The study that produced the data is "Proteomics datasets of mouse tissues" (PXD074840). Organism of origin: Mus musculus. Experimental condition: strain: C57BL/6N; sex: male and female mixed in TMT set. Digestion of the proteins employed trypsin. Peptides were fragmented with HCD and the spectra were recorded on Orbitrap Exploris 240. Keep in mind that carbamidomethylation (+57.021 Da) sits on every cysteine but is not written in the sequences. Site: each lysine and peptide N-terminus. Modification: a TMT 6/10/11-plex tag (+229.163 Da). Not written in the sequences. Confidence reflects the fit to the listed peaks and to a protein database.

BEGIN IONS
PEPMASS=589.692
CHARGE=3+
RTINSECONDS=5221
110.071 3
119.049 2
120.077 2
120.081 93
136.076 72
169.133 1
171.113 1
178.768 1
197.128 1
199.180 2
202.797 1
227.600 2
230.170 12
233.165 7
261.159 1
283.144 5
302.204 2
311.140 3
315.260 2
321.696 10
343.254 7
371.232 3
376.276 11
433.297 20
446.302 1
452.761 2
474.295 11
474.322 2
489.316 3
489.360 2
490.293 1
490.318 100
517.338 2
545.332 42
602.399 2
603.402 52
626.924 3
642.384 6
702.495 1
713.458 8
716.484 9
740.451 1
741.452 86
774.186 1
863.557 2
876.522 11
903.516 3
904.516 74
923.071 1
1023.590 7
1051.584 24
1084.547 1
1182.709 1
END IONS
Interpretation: IMAPVYFILGGK [0.99]
Modified residues: only the fixed ones
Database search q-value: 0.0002
From protein: Acid ceramidase (Asah1, Q9WV54)
Organism: Mus musculus
Peak identities:
* 376.276 = y1
* 433.297 = y2
* 490.318 = y3
* 603.402 = y4
* 302.204 = y4^2
* 716.484 = y5
* 863.557 = y6
* 343.254 = b1
* 474.295 = b2
* 545.332 = b3
* 642.384 = b4
* 741.452 = b5
* 904.516 = b6
* 1051.584 = b7
* 315.260 = a1
* 446.302 = a2
* 517.338 = a3
* 713.458 = a5
* 876.522 = a6
* 1023.590 = a7
* 169.133 = PV-CO internal
* 171.113 = LG internal
* 197.128 = PV internal
* 233.165 = FI-CO internal
* 261.159 = FI internal
* 283.144 = YF-CO internal
* 311.140 = YF internal
* 120.081 = F immonium
* 136.076 = Y immonium
* 230.170 = cleaved tag